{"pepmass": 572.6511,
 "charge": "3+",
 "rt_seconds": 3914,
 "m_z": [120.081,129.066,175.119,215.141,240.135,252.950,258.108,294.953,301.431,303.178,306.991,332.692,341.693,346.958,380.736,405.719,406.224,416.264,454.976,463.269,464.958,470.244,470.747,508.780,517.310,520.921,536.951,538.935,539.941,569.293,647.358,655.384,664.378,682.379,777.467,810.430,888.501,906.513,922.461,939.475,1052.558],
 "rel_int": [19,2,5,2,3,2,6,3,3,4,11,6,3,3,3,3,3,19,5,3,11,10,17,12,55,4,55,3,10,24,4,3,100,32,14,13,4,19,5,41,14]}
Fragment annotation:
ion	m/z
y1+ +R	175.119
y2+ +Q	303.178
y3+ +L	416.264
y4+ +T	517.310
y5+ +F	664.378
y5++	332.692
y6+ +L	777.467
y7+ +E	906.513
b2+ +[-17.0265]-QK	240.135
b5+ +SEL	569.293
b6+ +I	682.379
b6++	341.693
b7+ +Q	810.430
b7++	405.719
b8+ +E	939.475
b8++	470.244
b9+ +L	1052.558
y5-NH3+	647.358
y7-H2O+	888.501
y8-H2O++	508.780
b8-NH3+	922.461
TL internal	215.141
QE internal	258.108
F immonium	120.081
Peptide matches:
1) [-17.0265]-QKSELIQELFTLQR, probability 99%
Modified residues: cyclisation to pyroglutamate on the N-terminus
Theoretical neutral mass: 1714.9254 Da
Species: Homo sapiens
Order taken from the database: Q1-K2, S3-L5

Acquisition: The sample derives from Homo sapiens. Proteins were subjected to digestion with trypsin. The technique used to fragment the peptides was HCD.